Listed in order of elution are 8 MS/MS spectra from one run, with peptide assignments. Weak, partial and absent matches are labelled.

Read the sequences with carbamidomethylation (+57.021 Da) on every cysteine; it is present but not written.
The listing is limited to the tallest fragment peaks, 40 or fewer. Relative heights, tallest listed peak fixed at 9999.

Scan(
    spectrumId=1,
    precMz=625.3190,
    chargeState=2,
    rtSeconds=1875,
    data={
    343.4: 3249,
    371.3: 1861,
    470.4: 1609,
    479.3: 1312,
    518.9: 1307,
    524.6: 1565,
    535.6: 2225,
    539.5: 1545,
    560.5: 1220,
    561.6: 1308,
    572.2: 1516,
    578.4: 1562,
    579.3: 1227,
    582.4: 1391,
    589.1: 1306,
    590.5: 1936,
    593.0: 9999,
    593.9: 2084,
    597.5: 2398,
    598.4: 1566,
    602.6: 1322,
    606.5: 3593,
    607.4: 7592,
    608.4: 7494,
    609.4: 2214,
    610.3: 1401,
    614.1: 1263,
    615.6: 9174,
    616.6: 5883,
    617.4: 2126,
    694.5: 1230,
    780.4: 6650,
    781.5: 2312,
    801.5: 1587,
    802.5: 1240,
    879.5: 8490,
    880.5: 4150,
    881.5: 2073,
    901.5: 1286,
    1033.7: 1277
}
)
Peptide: LSGIVSDQTN[Deamidated]SK - speculative, 30%; LSGIVSDQ[Deamidated]TNSK - speculative, 20%
Neutral mass: 1248.623 Da
Annotated peaks for the leading candidate:
343.4 → a4
371.3 → b4
470.4 → b5
539.5 → b6-H2O
578.4 → y5
780.4 → y7
781.5 → y7 13C
879.5 → y8
880.5 → y8 13C
901.5 → b9

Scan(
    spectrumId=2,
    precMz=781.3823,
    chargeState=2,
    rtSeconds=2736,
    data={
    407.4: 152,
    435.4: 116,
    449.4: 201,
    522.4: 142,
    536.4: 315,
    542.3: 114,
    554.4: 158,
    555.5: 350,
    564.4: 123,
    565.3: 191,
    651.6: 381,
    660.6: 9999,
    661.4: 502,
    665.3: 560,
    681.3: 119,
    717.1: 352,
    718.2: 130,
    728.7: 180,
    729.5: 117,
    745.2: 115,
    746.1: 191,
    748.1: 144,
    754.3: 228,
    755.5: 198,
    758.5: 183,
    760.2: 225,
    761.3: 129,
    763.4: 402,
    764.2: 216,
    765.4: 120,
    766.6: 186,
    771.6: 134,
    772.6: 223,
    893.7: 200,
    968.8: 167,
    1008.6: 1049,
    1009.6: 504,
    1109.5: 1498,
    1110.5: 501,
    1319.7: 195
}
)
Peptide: ELPITN[Deamidated]DITDSSQK - good, 95%
Modified residues: deamidation on N6; Formula: C65H108N16O28; Mass error: -1.2 ppm; Cleavages seen: 6 of 13; Species: Mus musculus; Neutral mass: 1560.750 Da
Annotated peaks:
449.4 → y4
536.4 → b5-H2O
555.5 → y10^2
660.6 → y12^2
665.3 → y6
717.1 → y13^2
772.6 → precursor-H2O^2
1008.6 → y9
1009.6 → y9 13C
1109.5 → y10
1110.5 → y10 13C

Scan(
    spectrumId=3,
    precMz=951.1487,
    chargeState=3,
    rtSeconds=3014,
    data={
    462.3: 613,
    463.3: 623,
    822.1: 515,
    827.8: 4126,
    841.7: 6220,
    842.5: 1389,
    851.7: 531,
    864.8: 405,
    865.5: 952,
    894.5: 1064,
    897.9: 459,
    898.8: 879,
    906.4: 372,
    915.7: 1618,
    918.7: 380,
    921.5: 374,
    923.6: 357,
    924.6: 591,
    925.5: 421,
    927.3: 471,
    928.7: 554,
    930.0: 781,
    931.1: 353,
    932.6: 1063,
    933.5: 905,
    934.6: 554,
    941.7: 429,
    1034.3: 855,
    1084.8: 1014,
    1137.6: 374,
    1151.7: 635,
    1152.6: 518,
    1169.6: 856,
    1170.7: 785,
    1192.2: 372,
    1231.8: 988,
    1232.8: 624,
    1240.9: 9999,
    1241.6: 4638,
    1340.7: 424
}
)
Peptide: GISLPSQTGTNLPPHNVEGTSASLNSGSK via the M+1 peak - good, 90%
Modified residues: none; Formula: C119H196N36O45; Cleavages seen: 9 of 28; Species: Mus musculus; Neutral mass: 2850.424 Da (M+1 peak)
Annotated peaks:
827.8 → y25^3
841.7 → y17^2
865.5 → y26^3
894.5 → y27^3
897.9 → y18^2
924.6 → b10-H2O
941.7 → b19-H2O^2
1034.3 → y21^2
1084.8 → y22^2
1137.6 → y12
1151.7 → b12-H2O
1169.6 → b12
1170.7 → b12 13C
1192.2 → y24^2
1231.8 → y25-H2O^2
1240.9 → y25^2
1340.7 → y27^2

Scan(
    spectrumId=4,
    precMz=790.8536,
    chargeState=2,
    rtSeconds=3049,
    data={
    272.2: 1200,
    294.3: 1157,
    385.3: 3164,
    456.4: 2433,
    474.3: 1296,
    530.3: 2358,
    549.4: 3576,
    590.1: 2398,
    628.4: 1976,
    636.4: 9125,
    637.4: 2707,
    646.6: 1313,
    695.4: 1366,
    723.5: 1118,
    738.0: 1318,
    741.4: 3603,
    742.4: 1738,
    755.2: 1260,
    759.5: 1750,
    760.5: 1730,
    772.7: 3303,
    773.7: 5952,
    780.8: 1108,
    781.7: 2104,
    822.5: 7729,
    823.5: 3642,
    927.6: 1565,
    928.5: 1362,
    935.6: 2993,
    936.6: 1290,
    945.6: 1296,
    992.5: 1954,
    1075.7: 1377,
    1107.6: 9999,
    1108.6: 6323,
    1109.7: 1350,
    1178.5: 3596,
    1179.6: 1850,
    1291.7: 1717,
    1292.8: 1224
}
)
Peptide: ECLAN[Deamidated]GLWSGSETR - firm, 99%
Modified residues: deamidation on N5; Formula: C65H101N19O25S; Mass error: -0.6 ppm; Cleavages seen: 8 of 13; Species: Mus musculus; Neutral mass: 1579.693 Da
Annotated peaks:
272.2 → b2-H2O
385.3 → b3-H2O
456.4 → b4-H2O
474.3 → b4
549.4 → y5
590.1 → y11^2
628.4 → b6-H2O
636.4 → y6
637.4 → y6 13C
646.6 → y12^2
741.4 → b7-H2O
759.5 → b7
822.5 → y7
823.5 → y7 13C
935.6 → y8
936.6 → y8 13C
945.6 → b8
992.5 → y9
1107.6 → y10
1108.6 → y10 13C
1178.5 → y11
1179.6 → y11 13C
1291.7 → y12
1292.8 → y12 13C

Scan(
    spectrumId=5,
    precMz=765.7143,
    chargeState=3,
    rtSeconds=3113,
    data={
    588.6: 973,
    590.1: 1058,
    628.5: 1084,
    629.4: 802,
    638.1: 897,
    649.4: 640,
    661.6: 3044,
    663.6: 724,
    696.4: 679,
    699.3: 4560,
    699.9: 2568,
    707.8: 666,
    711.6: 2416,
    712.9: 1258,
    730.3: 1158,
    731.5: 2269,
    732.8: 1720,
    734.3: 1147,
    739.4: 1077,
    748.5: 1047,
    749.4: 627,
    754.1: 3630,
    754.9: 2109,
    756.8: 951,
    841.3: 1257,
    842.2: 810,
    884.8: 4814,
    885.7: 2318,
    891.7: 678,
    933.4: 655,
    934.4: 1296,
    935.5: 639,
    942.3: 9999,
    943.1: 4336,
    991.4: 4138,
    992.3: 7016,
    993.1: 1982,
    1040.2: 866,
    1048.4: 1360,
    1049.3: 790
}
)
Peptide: EAIVNSCVFVHQ[Deamidated]TLHQANAR - tentative, 40%; EAIVN[Deamidated]SCVFVHQTLHQANAR - speculative, 30%; EAIVNSCVFVHQTLHQAN[Deamidated]AR - speculative, 15%; EAIVNSCVFVHQTLHQ[Deamidated]ANAR - speculative, 10%
Species: Mus musculus; Neutral mass: 2294.121 Da
Annotated peaks for the leading candidate:
661.6 → y17^3
696.4 → y6
699.3 → y18^3
841.3 → y14^2
884.8 → y15^2
942.3 → y16^2
991.4 → y17^2
1048.4 → y18^2

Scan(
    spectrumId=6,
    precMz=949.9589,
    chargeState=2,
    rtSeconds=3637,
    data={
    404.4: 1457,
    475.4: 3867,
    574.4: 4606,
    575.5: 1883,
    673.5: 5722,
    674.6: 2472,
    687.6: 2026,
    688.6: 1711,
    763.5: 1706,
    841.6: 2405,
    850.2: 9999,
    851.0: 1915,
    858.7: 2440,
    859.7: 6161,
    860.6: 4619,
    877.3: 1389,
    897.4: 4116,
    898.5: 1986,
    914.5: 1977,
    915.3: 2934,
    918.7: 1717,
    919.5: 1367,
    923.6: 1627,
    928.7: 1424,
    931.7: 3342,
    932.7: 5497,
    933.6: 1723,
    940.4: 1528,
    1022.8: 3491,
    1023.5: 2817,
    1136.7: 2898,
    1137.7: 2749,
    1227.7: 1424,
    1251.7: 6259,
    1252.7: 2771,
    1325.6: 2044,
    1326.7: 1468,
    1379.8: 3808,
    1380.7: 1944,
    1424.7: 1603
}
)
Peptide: AEN[Deamidated]GFQDNYSVVVASGLK - good, 90%
Modified residues: deamidation on N3; Formula: C83H127N21O30; Mass error: -1.3 ppm; Cleavages seen: 11 of 17; Species: Mus musculus; Neutral mass: 1897.903 Da
Annotated peaks:
404.4 → y4
475.4 → y5
574.4 → y6
575.5 → y6 13C
673.5 → y7
674.6 → y7 13C
763.5 → b7
841.6 → y9-H2O
850.2 → y16^2
859.7 → y9
877.3 → b8
914.5 → y17^2
1022.8 → y10
1136.7 → y11
1251.7 → y12
1252.7 → y12 13C
1325.6 → b12
1326.7 → b12 13C
1379.8 → y13
1380.7 → y13 13C
1424.7 → b13

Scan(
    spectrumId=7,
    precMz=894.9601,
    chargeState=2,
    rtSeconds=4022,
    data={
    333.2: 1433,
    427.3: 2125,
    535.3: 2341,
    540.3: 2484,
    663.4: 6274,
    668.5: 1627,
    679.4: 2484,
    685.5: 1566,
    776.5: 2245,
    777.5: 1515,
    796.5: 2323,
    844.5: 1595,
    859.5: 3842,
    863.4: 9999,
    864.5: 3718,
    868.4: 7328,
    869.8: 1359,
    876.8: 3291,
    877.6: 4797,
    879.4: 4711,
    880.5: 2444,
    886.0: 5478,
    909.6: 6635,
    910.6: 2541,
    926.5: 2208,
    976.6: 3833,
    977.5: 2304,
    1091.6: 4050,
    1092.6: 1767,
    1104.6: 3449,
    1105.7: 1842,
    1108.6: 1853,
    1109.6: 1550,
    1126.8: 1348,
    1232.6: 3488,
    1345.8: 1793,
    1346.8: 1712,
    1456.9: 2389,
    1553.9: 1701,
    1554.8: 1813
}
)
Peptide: QTDVLQQLSIQMAN[Deamidated]AK - firm, 98%
Modified residues: deamidation on N14; Formula: C75H129N21O27S; Mass error: -1.7 ppm; Cleavages seen: 9 of 15; Species: Mus musculus; Neutral mass: 1787.906 Da
Annotated peaks:
333.2 → y3
427.3 → b4-NH3
535.3 → y5
540.3 → b5-NH3
663.4 → y6
668.5 → b6-NH3
685.5 → b6
776.5 → y7
796.5 → b7-NH3
863.4 → y8
864.5 → y8 13C
886.0 → precursor-H2O^2
909.6 → b8-NH3
910.6 → b8-NH3 13C
926.5 → b8
976.6 → y9
977.5 → y9 13C
1104.6 → y10
1105.7 → y10 13C
1108.6 → b10-H2O
1126.8 → b10
1232.6 → y11
1345.8 → y12
1346.8 → y12 13C
1456.9 → b13
1553.9 → b14-H2O
1554.8 → b14-NH3

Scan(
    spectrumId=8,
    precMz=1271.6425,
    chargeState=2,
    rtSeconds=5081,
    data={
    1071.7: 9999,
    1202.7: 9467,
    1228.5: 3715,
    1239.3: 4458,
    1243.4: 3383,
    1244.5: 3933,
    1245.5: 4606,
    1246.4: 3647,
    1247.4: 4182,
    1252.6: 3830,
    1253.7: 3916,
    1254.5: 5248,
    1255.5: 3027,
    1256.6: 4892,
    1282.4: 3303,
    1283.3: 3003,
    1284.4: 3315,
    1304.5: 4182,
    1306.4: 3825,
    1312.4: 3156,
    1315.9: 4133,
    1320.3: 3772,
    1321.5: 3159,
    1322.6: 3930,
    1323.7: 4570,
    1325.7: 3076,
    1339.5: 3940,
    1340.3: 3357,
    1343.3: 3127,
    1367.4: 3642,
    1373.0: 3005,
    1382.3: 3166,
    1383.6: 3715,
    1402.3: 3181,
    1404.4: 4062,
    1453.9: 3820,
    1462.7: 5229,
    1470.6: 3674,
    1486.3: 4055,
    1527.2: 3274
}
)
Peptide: FQDAVVANSFFIMPATVADATAVR via the M+1 peak - tentative, 60%
Neutral mass: 2541.270 Da (M+1 peak)
Annotated peaks:
1071.7 → y11
1202.7 → y12
1315.9 → y13
1462.7 → y14
1470.6 → b13

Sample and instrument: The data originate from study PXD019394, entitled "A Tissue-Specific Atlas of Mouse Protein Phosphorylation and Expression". Species of origin: Mus musculus. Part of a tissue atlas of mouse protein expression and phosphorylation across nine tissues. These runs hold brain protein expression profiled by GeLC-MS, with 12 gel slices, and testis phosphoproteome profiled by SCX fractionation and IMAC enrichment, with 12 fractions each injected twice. The sample: run type: fraction series; material: brain; extract: whole proteome, in-gel tryptic digest; fraction: 1. The proteins had been digested by trypsin. Fragmentation was carried out by CID, with LTQ Orbitrap as the instrument. Fragment masses are of low resolution, good to about 0.5 m/z.